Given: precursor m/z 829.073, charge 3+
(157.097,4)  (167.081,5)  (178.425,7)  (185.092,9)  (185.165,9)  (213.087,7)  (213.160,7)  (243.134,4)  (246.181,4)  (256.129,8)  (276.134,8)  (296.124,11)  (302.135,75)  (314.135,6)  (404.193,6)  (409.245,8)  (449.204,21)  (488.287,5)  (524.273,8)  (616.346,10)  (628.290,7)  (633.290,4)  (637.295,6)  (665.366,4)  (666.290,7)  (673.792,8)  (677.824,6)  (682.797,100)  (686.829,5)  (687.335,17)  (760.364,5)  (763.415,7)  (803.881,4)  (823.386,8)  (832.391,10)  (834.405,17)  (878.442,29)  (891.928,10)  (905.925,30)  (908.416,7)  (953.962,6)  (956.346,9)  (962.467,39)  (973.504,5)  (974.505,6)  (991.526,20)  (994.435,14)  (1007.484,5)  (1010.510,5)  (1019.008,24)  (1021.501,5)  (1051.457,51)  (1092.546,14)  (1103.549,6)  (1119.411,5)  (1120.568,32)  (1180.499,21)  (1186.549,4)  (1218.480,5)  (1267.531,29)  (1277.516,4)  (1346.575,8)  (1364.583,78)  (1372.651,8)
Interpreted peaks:
302.14 y3
449.20 y4
628.29 b12-H2O^2+
637.30 b12^2+
677.82 b13-H2O^2+
686.83 b13^2+
760.36 b14^2+
803.88 b15^2+
832.39 b16^2+
905.93 b17^2+
953.96 b18-NH3^2+
962.47 b18^2+
1019.01 b19^2+
1092.55 b20^2+
1186.55 b11
1372.65 b13
Proposed sequence: KGHIYQGSEADSVFSGFLIFPS(fo)A [0.40]

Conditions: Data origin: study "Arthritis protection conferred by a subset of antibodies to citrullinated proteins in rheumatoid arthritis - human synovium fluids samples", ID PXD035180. Taxon: Homo sapiens. Immunoprecipitated proteins in 2 M urea, reduced with DTT, alkylated with iodoacetamide, digested with LysC then trypsin, C18 desalted. Label-free nanoLC 80 min gradient on Orbitrap Fusion Lumos. Sample conditions: material: synovial fluid, immunoprecipitated; clinical group: rheumatoid arthritis. The peptides come from proteins digested with trypsin. The measurements used Orbitrap Fusion Lumos as the mass spectrometer and HCD for fragmentation.